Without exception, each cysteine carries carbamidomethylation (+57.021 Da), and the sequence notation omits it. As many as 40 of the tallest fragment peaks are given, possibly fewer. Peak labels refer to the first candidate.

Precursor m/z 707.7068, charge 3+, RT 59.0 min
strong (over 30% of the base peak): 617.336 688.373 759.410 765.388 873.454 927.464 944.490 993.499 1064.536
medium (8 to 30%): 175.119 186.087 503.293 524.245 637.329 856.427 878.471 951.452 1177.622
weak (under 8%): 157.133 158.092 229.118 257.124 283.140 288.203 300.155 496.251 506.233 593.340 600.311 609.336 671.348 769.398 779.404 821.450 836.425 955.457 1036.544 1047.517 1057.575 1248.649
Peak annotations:
158.092 y1-NH3
175.119 y1
186.087 internal AN
229.118 internal DI
257.124 internal ANA
288.203 y2
300.155 internal IDA
496.251 a5
503.293 y4
506.233 b5-H2O
524.245 b5
600.311 y5-NH3
609.336 a6
617.336 y5
637.329 b6
671.348 y6-NH3
688.373 y6
759.410 y7
765.388 b7
856.427 y8-NH3
873.454 y8
878.471 b8
927.464 y9-NH3
944.490 y9
993.499 b9
1036.544 a10
1047.517 b10-NH3
1057.575 y10
1064.536 b10
1177.622 b11
1248.649 b12
Peptide call: GDITHLQIDAIANAANSQLR
Chance of being right: 99%
Modifications: none
Cleavages seen: 14 of 19
Source protein: Macro domain-containing protein (G4V946)
Protein's organism: Schistosoma mansoni
Precursor neutral mass: 2120.099 Da

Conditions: Taxonomy: Schistosoma mansoni. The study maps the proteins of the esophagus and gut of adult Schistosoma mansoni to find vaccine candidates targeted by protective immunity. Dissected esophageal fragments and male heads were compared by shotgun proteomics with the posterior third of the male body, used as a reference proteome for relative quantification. The sample: material: esophageal fragment; time: adult, 45 days after mouse infection. Digestion was done with trypsin.